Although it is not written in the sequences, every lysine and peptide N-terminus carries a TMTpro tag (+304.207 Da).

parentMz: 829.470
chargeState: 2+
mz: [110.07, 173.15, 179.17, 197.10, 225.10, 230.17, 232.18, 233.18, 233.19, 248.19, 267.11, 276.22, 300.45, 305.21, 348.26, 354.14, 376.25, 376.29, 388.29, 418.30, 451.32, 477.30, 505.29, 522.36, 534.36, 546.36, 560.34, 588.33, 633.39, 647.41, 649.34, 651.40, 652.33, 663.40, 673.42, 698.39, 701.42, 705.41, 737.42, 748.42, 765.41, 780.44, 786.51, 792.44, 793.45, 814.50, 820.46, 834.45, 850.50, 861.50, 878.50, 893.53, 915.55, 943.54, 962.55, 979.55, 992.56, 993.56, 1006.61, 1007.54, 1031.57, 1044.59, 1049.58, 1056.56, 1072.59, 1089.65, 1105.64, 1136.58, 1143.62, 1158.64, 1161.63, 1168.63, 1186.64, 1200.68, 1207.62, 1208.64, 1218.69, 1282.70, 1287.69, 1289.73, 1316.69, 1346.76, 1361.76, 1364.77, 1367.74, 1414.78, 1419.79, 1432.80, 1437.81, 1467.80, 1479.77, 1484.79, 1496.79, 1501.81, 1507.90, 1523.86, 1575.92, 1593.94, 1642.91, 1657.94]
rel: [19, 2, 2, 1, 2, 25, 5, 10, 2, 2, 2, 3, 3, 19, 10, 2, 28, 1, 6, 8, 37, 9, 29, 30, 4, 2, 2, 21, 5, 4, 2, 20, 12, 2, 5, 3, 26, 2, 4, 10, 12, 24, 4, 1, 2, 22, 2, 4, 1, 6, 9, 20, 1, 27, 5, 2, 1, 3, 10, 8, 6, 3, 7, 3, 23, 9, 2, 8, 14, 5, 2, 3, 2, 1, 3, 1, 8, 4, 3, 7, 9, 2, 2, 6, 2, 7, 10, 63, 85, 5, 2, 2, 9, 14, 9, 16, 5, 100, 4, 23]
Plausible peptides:
1) AEM[Oxidation]LLEEAK [0.99]
Modified residues: oxidation on M3; Elemental formula: C60[13C]14H126N12[15N]4O23S; Explained intensity: 46%; Bond coverage: 8 of 8; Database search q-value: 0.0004; Species: Homo sapiens; Residues whose order the peaks leave open: none
Fragment matches: {"y1": 451.32, "y2": 522.36, "b2": 505.29, "b1": 376.25, "b6-CH4SO": 943.54, "b4-CH4SO": 701.42, "y4": 780.44, "precursor": 1657.94, "b7-CH4SO": 1072.59, "b5-CH4SO": 814.50, "b3-CH4SO": 588.33, "y5": 893.53, "y3": 651.40, "intact tag": 305.21, "b8-CH4SO": 1143.62, "b3": 652.33, "b4": 765.41, "y6": 1006.61, "a1": 348.26, "a2": 477.30, "b5": 878.50, "y7-CH4SO": 1089.65, "y8-CH4SO": 1218.69, "b6": 1007.54, "b7": 1136.58, "y3-H2O": 633.39, "y8": 1282.70, "a4": 737.42, "b8": 1207.62, "precursor-H2O 2+": 820.46, "a6": 979.55, "a5": 850.50}

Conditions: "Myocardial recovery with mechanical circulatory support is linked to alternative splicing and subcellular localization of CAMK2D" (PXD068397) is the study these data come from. This one is from Homo sapiens. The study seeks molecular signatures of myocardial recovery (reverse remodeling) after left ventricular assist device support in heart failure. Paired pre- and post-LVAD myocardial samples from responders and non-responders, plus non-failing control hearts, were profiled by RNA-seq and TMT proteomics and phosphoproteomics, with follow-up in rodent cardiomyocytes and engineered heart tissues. Enzyme: trypsin. The data come from Q Exactive HF-X. Multiply charged fragments may be listed at their singly charged m/z, since the data were charge-deconvoluted.